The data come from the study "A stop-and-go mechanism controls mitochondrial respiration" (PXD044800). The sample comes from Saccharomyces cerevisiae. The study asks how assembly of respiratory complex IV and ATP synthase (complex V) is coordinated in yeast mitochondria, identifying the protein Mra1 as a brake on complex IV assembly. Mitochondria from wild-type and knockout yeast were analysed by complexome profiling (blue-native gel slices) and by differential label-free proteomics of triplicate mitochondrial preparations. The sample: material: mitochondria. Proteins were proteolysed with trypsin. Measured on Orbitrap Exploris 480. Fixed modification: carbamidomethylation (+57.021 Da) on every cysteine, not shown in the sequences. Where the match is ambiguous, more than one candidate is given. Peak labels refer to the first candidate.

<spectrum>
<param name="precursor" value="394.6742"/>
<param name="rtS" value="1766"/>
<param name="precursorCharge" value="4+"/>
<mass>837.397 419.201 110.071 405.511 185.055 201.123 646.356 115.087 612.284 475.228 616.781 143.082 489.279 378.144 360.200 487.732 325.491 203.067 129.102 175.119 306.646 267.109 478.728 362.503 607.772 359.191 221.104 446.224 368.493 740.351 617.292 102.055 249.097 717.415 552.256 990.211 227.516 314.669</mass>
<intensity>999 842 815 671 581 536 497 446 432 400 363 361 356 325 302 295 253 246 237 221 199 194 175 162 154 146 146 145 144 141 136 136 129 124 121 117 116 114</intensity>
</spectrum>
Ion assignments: 102.055 (imm. E); 110.071 (imm. H); 175.119 (y1); 203.067 (a2); 249.097 (internal EH-H2O); 267.109 (internal EH); 306.646 (y5^2+); 325.491 (y8^3+); 360.200 (y3); 419.201 (y7^2+); 475.228 (y4); 478.728 (y8-H2O^2+); 487.732 (y8^2+); 552.256 (y9^2+); 607.772 (y10-H2O^2+); 612.284 (y5); 616.781 (y10^2+); 740.351 (y6); 837.397 (y7)
Peptide call: DDLEEHPQHDNAR [0.99]
Calculated mass: 1574.6710 Da; Bonds covered: 9 of 12; Source protein: Mitochondrial glycine transporter YMC1 (YMC1, P32331); Protein positions: 12-24; Neutral mass: 1574.668 Da; Order not fixed by the main ion series: D1-L3, N11-A12